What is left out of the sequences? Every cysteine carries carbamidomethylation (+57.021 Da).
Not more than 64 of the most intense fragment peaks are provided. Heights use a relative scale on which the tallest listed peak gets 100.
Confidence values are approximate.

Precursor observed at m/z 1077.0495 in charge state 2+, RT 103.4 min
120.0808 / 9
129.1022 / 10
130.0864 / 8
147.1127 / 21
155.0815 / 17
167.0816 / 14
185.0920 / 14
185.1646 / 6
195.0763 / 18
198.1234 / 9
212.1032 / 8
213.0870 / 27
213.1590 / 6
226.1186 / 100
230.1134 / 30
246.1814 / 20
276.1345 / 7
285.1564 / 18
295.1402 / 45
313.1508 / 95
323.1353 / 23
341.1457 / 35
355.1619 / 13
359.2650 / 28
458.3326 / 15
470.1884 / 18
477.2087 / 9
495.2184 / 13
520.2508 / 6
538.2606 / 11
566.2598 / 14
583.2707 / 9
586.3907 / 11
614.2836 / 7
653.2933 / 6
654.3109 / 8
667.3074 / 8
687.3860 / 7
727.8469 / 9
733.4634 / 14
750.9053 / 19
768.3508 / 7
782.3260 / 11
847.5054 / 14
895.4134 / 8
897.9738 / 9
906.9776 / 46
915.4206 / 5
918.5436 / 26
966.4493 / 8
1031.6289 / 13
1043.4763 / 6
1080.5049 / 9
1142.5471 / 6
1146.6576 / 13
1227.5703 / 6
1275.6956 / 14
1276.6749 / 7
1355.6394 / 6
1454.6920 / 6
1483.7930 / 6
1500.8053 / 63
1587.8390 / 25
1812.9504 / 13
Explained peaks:
  120.0808 imm(F)
  129.1022 y1-H2O
  130.0864 y1-NH3
  147.1127 y1
  155.0815 int PG
  185.0920 a2
  185.1646 int VL-CO
  195.0763 b2-H2O
  198.1234 int PQ-CO
  213.0870 b2
  213.1590 int VL
  226.1186 int PQ
  246.1814 y2
  276.1345 int FQ
  313.1508 a3
  323.1353 b3-H2O
  341.1457 b3
  355.1619 int PQE
  359.2650 y3
  458.3326 y4
  470.1884 int PQED
  477.2087 b5-H2O
  495.2184 b5
  538.2606 a6
  566.2598 b6
  583.2707 int PQEDI
  586.3907 y5
  653.2933 b7
  654.3109 int PQEDIA
  733.4634 y6
  750.9053 y13^2
  847.5054 y7
  897.9738 y17-H2O^2
  906.9776 y17^2
  918.5436 y8
  1031.6289 y9
  1146.6576 y10
  1275.6956 y11
  1483.7930 y13-NH3
  1500.8053 y13
  1587.8390 y14
  1812.9504 y17
Suggested sequence: [Formyl]-SPQPGASPQEDIANFQVLVK
ID confidence: 60%
Next best: S[Formyl]PQPGASPQEDIANFQVLVK 30%
Taxon: Homo sapiens | Neutral mass: 2152.084 Da

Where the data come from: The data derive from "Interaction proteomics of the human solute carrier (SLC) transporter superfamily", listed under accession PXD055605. The sample was obtained from Homo sapiens. Digestion enzyme: trypsin. Instrument: Q Exactive, HCD.